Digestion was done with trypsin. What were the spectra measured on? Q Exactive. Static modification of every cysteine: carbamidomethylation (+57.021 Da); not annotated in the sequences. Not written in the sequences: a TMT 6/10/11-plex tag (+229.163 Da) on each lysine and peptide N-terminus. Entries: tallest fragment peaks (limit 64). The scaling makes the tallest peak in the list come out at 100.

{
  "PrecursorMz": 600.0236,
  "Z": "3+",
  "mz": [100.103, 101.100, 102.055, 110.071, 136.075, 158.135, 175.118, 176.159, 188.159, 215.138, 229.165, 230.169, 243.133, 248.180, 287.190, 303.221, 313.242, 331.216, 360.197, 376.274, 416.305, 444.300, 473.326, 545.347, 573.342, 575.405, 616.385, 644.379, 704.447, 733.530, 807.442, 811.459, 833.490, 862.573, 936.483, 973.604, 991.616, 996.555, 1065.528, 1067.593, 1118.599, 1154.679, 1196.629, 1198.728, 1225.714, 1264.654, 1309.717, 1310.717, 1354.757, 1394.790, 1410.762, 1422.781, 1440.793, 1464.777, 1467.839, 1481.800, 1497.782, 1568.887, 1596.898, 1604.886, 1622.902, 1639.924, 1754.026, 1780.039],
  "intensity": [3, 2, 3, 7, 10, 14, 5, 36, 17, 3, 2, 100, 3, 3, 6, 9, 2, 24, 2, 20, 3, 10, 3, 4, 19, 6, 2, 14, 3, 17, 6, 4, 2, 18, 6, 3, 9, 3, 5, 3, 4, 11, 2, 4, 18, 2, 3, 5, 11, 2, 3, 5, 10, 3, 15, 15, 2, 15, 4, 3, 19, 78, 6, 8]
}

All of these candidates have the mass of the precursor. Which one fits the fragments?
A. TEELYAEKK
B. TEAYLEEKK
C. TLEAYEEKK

TLEAYEEKK, labeled C. A count of matched b and y ions gives 8 for A, 10 for B and 16 for C.

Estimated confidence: 99%
Ion assignments: 376.274 (y(1)) | 733.530 (y(2)) | 862.573 (y(3)) | 991.616 (y(4)) | 1154.679 (y(5)) | 1225.714 (y(6)) | 1354.757 (y(7)) | 1467.839 (y(8)) | 331.216 (b(1)) | 444.300 (b(2)) | 573.342 (b(3)) | 644.379 (b(4)) | 807.442 (b(5)) | 936.483 (b(6)) | 1065.528 (b(7)) | 1422.781 (b(8)) | 973.604 (y(4)-H2O) | 303.221 (a(1)) | 416.305 (a(2)) | 545.347 (a(3)) | 616.385 (a(4)) | 1394.790 (a(8)) | 102.055 (E immonium) | 136.075 (Y immonium) | 230.169 (whole tag)